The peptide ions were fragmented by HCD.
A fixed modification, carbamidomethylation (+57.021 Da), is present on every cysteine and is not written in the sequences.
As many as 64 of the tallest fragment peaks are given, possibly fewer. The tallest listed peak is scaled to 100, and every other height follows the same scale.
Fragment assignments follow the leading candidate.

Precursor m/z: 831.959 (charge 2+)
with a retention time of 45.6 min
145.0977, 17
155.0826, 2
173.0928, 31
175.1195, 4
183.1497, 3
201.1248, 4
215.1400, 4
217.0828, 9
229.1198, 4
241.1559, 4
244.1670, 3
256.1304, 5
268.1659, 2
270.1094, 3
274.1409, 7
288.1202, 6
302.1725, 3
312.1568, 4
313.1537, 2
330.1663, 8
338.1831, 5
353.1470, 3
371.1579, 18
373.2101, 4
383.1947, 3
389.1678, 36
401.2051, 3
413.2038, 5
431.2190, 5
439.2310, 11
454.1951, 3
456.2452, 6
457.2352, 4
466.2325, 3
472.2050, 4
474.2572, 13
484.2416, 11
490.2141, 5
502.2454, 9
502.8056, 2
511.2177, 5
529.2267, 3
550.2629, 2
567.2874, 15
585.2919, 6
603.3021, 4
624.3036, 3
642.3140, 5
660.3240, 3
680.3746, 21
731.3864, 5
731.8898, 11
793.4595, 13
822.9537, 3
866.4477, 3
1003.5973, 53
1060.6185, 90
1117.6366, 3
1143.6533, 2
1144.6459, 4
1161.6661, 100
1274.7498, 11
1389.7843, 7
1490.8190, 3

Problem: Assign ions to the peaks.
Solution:
a2 145.10
b2-H2O 155.08
b2 173.09
y1 175.12
internal DI-CO 201.12
internal IT 215.14
internal TD 217.08
internal DI 229.12
b3-H2O 256.13
internal GPI 268.17
internal ATD-H2O 270.11
b3 274.14
internal ATD 288.12
internal TDI-H2O 312.16
internal TDI 330.17
y2 338.18
b4-H2O 371.16
b4 389.17
internal ATDI 401.21
y3 439.23
b5-H2O 484.24
y4-NH3 550.26
y4 567.29
b6-H2O 585.29
b6 603.30
b7-H2O 642.31
b7 660.32
y5 680.37
y6 793.46
prec-H2O++ 822.95
y8 1003.60
y9 1060.62
y10-H2O 1143.65
y10-NH3 1144.65
y10 1161.67
y11 1274.75
y12 1389.78
y13 1490.82

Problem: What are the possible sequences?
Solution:
#1 TATDITGPIILQTYR (0.99)

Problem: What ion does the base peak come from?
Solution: The ion y10 gives the peak at m/z 1161.6661; it corresponds to the last 10 residues (TGPIILQTYR), charge 1+.

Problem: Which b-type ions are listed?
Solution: b2, b3, b4, b6 and b7.

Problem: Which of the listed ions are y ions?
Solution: y1, y2, y3, y4, y5, y6, y8, y9, y10, y11, y12 and y13.